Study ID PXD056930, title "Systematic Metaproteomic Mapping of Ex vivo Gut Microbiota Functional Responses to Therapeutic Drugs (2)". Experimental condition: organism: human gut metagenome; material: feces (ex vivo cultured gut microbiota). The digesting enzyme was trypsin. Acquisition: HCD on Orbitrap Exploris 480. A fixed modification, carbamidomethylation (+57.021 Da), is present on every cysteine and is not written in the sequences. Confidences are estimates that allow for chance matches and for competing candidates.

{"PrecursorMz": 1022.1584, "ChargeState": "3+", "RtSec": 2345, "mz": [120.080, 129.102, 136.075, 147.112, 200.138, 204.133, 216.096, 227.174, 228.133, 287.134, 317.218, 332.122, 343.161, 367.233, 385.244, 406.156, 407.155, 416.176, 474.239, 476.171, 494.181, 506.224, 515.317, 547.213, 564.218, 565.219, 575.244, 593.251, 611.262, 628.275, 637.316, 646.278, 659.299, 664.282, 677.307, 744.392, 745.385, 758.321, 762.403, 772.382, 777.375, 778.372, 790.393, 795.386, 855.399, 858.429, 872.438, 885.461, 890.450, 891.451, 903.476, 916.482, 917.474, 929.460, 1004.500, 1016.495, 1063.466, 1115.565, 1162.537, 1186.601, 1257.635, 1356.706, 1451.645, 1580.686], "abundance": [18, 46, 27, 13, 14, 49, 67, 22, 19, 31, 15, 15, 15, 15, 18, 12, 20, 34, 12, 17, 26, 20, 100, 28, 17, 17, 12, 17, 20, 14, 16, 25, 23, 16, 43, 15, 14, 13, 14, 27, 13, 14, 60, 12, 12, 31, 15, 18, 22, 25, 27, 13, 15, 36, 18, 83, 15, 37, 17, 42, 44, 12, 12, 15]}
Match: SQAEMVGDNYDKIEQVAAVSANNDPTIGK
Assignment confidence: 0.99
Lower-ranked matches: n/a
PTMs: none; Calculated monoisotopic mass: 3063.4455 Da; Order not fixed by the main ion series: S1-Q2, G7-I13, N23-D24, P25-T26
Assignments: 129.102 is y1-H2O; 136.075 is Y immonium; 147.112 is y1; 200.138 is int(QV-CO); 204.133 is y2; 216.096 is b2; 228.133 is int(QV); 287.134 is b3; 317.218 is y3; 416.176 is b4; 515.317 is y5; 547.213 is b5; 628.275 is b6-H2O; 646.278 is b6; 744.392 is y7; 858.429 is y8; 929.460 is y9; 1016.495 is y10; 1115.565 is y11; 1186.601 is y12; 1257.635 is y13; 1356.706 is y14; 1451.645 is b13; 1580.686 is b14